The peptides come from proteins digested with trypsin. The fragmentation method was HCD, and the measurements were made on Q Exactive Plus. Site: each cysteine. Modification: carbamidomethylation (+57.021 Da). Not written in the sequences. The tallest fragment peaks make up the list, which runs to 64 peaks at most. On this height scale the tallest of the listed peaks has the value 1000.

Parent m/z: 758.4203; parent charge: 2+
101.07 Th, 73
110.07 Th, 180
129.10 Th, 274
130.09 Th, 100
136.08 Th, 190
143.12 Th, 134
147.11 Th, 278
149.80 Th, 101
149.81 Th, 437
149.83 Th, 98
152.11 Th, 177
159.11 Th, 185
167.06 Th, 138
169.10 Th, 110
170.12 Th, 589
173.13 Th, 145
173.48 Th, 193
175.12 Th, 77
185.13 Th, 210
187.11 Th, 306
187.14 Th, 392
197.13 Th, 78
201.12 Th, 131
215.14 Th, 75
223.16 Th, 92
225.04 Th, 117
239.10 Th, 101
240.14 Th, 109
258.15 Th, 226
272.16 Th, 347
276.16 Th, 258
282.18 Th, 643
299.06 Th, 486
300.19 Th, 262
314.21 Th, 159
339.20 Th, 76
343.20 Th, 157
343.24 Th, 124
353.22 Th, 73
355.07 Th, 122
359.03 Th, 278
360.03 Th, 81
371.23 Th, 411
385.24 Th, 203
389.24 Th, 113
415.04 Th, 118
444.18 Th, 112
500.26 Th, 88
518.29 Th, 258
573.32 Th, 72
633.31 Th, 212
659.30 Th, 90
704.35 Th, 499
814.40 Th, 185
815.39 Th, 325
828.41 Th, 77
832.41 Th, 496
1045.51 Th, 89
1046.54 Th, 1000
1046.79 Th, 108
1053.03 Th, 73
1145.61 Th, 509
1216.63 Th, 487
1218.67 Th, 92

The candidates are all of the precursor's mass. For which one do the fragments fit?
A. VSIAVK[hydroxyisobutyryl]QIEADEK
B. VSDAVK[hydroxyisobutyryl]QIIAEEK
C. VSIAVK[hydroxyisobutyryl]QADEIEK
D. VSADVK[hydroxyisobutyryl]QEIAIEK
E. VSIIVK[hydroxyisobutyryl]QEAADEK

C. Totals of matched b and y ions: 10 for A, 3 for B, 13 for C, 5 for D and 5 for E.

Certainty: strong
Peak assignments:
147.11  y1
276.16  y2
389.24  y3
518.29  y4
633.31  y5
704.35  y6
832.41  y7
1046.54  y8
1145.61  y9
1216.63  y10
187.11  b2
300.19  b3
371.23  b4
129.10  y1-18
130.09  y1-17
258.15  y2-18
500.26  y4-18
814.40  y7-18
815.39  y7-17
169.10  b2-18
282.18  b3-18
353.22  b4-18
159.11  a2
343.24  a4
173.13  int. SI-28
185.13  int. IA
201.12  int. SI
272.16  int. SIA
314.21  int. VK[hydroxyisobutyryl]
343.20  int. K[hydroxyisobutyryl]Q
385.24  int. AVK[hydroxyisobutyryl]
444.18  int. QADE
101.07  immonium Q